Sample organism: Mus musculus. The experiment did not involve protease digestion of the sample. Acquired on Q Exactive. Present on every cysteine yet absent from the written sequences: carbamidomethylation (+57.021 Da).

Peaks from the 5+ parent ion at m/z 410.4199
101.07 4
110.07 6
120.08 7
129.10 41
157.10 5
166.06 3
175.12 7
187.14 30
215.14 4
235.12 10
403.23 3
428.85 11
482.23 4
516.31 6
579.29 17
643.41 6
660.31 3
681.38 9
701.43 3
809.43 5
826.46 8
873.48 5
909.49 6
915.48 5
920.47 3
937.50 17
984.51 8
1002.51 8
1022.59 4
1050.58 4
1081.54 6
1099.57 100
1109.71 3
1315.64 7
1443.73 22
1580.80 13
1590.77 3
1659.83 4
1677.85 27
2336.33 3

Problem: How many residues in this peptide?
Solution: 18 amino acid residues.

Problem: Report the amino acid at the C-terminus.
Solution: R = arginine.

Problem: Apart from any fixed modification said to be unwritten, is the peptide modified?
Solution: None to report.

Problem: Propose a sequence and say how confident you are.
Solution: GVTLPHKTDPSVRPMQER
Posterior probability: 0.99

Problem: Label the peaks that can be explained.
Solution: Q immonium at 101.07, H immonium at 110.07, a_2 at 129.10, b_2 at 157.10, y_1 at 175.12, int TL-CO at 187.14, int TL at 215.14, int PH at 235.12, int HKTD at 482.23, int PHKTD at 579.29, y_5 at 660.31, y_7 at 915.48, y_8-H2O at 984.51, y_8 at 1002.51, y_9 at 1099.57, y_11 at 1315.64, y_12 at 1443.73, y_13 at 1580.80, y_14-H2O at 1659.83, y_14 at 1677.85

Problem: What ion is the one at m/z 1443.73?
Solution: m/z 1443.73 is y_12: the last 12 residues (KTDPSVRPMQER), charge 1+.

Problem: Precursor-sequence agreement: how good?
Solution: Compared with the calculated m/z (410.4199), the error amounts to -0.1 ppm.